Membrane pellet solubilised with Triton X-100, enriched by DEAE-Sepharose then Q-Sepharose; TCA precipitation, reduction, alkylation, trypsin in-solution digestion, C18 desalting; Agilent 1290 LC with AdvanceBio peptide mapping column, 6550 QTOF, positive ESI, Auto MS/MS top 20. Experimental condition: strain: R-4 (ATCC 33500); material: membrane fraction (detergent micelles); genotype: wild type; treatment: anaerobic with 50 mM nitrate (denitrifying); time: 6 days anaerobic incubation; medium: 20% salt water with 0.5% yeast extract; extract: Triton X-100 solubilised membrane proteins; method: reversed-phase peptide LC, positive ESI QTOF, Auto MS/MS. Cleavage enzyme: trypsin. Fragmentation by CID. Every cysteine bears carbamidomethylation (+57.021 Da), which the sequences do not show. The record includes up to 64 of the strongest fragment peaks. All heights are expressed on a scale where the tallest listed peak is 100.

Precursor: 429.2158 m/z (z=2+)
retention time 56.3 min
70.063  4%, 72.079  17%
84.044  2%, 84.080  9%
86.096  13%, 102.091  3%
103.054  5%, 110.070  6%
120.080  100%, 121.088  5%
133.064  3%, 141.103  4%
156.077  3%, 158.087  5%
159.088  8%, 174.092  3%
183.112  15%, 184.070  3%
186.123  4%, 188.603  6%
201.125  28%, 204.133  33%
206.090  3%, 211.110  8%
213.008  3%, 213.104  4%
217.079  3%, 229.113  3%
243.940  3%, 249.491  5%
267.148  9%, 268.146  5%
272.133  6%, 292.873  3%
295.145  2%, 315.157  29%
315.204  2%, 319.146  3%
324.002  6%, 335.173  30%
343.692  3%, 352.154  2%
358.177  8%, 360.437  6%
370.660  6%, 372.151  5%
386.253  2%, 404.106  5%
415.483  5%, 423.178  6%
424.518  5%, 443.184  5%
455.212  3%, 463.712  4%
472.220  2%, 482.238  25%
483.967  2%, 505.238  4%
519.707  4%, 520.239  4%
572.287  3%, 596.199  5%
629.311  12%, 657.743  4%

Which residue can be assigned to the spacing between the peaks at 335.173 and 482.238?
Observed difference: 147.065. Matching residue: phenylalanine (F). Residue mass: 147.068.

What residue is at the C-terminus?
Lysine [K].

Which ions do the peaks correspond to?
72.079 -> imm V, 84.044 -> imm E-H2O, 84.080 -> imm K-NH3, 120.080 -> imm F, 186.123 -> y2-H2O, 201.125 -> a2, 204.133 -> y2, 211.110 -> b2-H2O, 229.113 -> b2, 267.148 -> internal-FF-CO, 295.145 -> internal-FF, 315.157 -> y5++, 335.173 -> y3, 358.177 -> b3-H2O, 482.238 -> y4, 505.238 -> b4-H2O, 629.311 -> y5

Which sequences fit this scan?
EVFFMGK, 95%

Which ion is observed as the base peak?
The peak at m/z 120.080 is imm F: the immonium ion of phenylalanine.

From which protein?
1,4-dihydroxy-2-naphthoyl-CoA synthase (menB, I3R4S7), residues 202 to 208.

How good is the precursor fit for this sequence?
Theoretical m/z = 429.2149, thus error = +2.0 ppm.